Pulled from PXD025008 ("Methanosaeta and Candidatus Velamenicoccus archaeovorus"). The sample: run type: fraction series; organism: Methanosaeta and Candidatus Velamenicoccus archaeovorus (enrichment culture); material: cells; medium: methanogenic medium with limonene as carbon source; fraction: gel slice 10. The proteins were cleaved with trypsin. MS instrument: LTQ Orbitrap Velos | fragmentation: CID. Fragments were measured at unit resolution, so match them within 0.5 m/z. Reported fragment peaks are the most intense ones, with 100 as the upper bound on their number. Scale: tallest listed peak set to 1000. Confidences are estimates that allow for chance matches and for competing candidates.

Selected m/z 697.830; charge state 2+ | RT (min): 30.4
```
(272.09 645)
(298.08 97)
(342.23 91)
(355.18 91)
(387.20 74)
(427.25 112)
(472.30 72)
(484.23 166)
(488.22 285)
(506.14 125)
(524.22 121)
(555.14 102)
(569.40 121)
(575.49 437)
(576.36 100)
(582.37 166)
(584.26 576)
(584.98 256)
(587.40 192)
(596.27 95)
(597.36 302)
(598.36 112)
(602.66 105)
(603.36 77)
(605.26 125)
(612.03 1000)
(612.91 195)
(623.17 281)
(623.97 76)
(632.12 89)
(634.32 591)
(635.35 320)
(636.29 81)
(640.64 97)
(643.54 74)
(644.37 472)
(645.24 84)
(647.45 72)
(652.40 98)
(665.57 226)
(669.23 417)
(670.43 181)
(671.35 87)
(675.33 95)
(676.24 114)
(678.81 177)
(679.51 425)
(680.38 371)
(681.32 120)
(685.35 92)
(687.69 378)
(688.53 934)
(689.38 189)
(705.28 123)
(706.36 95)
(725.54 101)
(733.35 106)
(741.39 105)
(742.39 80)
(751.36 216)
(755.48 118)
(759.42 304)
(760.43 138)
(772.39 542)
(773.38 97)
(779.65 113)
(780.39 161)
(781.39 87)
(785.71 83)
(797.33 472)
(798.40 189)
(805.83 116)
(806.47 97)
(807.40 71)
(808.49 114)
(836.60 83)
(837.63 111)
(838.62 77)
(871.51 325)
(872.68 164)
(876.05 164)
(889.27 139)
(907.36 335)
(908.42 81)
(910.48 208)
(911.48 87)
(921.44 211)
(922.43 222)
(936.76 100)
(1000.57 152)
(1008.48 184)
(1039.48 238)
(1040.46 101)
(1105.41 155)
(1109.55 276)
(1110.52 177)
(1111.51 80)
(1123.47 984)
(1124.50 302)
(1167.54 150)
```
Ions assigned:
y2: 272.09
y3: 387.20
y4: 488.22
y5: 587.40
y6: 644.37
y7: 772.39
y8: 871.51
y9: 1000.57
y10(2+): 582.37
b5: 524.22
b6: 623.17
b7: 751.36
b9: 907.36
b10: 1008.48
b11: 1123.47
b5-H2O: 506.14
b6-H2O: 605.26
precursor-H2O(2+): 688.53
b6 M+1: 623.97
y6 M+1: 645.24
y7 M+1: 773.38
y8 M+1: 872.68
b9 M+1: 908.42
b11 M+1: 1124.50
Leading candidate: SGSYEVQGVTDPR - secure, 99%
Formula: C58H91N17O23
Monoisotopic mass: 1393.6474 Da
Bonds covered: 9 of 12
Neutral mass: 1393.645 Da